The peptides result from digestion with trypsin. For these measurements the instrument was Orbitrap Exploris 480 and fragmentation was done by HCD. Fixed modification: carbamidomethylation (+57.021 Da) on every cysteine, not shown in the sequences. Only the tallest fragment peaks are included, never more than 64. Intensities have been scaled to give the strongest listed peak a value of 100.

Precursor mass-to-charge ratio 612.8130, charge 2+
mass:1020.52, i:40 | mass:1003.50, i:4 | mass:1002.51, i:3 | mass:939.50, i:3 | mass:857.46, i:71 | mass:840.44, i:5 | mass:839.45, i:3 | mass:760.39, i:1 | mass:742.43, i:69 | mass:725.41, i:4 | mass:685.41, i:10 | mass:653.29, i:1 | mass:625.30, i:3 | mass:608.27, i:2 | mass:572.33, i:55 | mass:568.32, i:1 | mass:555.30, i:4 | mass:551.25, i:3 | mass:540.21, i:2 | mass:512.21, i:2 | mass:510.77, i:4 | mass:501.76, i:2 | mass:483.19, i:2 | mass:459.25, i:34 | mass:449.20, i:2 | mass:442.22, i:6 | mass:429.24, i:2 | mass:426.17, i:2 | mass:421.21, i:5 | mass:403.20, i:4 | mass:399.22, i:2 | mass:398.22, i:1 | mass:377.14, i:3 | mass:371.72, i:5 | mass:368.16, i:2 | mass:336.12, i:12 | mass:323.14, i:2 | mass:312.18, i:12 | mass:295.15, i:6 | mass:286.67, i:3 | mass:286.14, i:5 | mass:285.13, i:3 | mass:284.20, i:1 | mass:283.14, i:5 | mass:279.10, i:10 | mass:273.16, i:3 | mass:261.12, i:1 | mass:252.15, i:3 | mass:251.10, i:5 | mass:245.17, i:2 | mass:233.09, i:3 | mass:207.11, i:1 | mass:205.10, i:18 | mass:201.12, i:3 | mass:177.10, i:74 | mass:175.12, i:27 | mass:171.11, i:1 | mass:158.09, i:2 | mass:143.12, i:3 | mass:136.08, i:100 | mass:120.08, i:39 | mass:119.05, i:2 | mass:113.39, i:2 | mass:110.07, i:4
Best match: GFYDGIIFHR (confidence 0.99)
Chemical formula: C59H81N15O14; Intensity explained: 93%; Measured neutral mass: 1223.611 Da; Residues whose order the peaks leave open: G1-F2
What each peak is:
ion	m/z
imm. H	110.07
imm. F	120.08
imm. Y	136.08
int. GI-CO	143.12
y1-NH3	158.09
int. GI	171.11
y1	175.12
a2	177.10
b2	205.10
int. YD-CO	251.10
int. YD	279.10
int. GII	284.20
int. FH	285.13
int. DGI	286.14
y2-NH3	295.15
y2	312.18
int. YDG	336.12
b3	368.16
y6²⁺	371.72
int. IFH	398.22
int. DGII	399.22
int. FYD	426.17
y7²⁺	429.24
y3-NH3	442.22
int. YDGI	449.20
y3	459.25
b4	483.19
y8-H2O²⁺	501.76
y8²⁺	510.77
a5	512.21
b5	540.21
y4-NH3	555.30
y4	572.33
a6	625.30
b6	653.29
y5	685.41
y6-NH3	725.41
y6	742.43
y7-H2O	839.45
y7-NH3	840.44
y7	857.46
y8-H2O	1002.51
y8-NH3	1003.50
y8	1020.52